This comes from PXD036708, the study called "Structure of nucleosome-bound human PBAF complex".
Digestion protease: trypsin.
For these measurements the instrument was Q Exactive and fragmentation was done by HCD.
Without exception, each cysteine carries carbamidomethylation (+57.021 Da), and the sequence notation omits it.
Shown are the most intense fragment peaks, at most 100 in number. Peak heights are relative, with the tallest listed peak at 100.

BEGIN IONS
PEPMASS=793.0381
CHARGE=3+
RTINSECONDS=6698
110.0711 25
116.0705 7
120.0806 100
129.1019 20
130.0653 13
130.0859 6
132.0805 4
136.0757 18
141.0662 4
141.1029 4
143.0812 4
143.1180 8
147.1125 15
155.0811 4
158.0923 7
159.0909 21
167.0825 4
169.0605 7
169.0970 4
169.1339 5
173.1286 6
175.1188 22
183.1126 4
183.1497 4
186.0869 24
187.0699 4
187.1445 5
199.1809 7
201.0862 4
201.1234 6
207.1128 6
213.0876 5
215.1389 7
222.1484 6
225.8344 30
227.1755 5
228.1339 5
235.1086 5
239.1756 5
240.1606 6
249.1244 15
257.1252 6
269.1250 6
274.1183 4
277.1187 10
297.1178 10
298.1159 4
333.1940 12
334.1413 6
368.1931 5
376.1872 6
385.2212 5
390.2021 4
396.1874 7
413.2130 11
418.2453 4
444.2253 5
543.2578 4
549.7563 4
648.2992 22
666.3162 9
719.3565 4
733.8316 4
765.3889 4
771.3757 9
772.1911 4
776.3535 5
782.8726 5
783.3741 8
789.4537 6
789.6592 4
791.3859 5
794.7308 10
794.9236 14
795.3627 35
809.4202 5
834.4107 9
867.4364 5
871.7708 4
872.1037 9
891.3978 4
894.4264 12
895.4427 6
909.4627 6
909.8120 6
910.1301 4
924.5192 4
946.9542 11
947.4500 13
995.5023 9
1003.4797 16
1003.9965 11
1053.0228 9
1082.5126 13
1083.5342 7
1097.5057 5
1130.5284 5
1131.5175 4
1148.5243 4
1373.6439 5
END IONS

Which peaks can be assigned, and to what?
147.11 -> y1, 333.19 -> y2, 648.30 -> y5, 795.36 -> y6, 894.43 -> y7, 995.50 -> y8, 1082.51 -> y9, 1373.64 -> y12, 186.09 -> b2, 257.13 -> b3, 413.21 -> b5, 891.40 -> b9, 1148.52 -> b12, 129.10 -> y1-H2O, 130.09 -> y1-NH3, 444.23 -> y3-H2O, 169.06 -> b2-NH3, 297.12 -> b4-NH3, 396.19 -> b5-NH3, 543.26 -> b6-NH3, 1130.53 -> b12-H2O, 1131.52 -> b12-NH3, 158.09 -> a2, 385.22 -> a5, 228.13 -> AGV internal, 334.14 -> FGE internal, 120.08 -> imm. F, 159.09 -> imm. W

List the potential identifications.
ANAGVFDDTLGSFSTVFGEEWK
Est. probability: 0.99

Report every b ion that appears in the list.
b2, b3, b5, b9 and b12.

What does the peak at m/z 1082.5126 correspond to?
m/z 1082.5126 = y9; the last 9 residues (STVFGEEWK), charge 1+.

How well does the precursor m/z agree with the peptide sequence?
Referenced to the computed m/z of 793.0376, the error is +0.6 ppm.

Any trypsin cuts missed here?
None.